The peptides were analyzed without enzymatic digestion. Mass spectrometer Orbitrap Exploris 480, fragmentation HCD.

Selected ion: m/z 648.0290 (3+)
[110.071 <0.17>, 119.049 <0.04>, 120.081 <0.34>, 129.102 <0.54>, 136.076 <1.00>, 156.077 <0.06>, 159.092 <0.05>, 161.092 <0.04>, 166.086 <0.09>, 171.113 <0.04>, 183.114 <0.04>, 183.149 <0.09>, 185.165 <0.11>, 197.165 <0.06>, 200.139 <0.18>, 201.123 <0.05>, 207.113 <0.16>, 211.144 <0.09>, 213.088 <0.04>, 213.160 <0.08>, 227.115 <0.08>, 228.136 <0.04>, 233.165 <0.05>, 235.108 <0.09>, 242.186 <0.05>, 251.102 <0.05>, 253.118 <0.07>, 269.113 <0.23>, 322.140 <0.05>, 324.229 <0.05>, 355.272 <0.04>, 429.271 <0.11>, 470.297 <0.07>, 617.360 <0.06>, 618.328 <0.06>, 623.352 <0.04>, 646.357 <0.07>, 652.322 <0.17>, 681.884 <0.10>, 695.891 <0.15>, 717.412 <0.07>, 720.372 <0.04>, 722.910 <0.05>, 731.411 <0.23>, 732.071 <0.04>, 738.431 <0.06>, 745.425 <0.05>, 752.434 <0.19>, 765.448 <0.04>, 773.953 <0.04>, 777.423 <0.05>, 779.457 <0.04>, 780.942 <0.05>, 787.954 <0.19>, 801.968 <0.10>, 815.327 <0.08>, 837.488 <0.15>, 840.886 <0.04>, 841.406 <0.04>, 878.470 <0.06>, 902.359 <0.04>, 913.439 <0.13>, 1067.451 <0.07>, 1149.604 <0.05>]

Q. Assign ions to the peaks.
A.
m/z 269.11: y2
m/z 242.19: b2
m/z 355.27: b3
m/z 470.30: b4
m/z 617.36: b5
m/z 720.37: b6
m/z 646.36: b11(2+)
m/z 695.89: b12(2+)
m/z 752.43: b13(2+)
m/z 801.97: b14(2+)
m/z 837.49: b15(2+)
m/z 251.10: y2-H2O
m/z 322.14: y3-H2O
m/z 120.08: imm F
m/z 136.08: imm Y

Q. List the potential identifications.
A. KLLDFCKSKDIVLVAYS
Match probability: 99%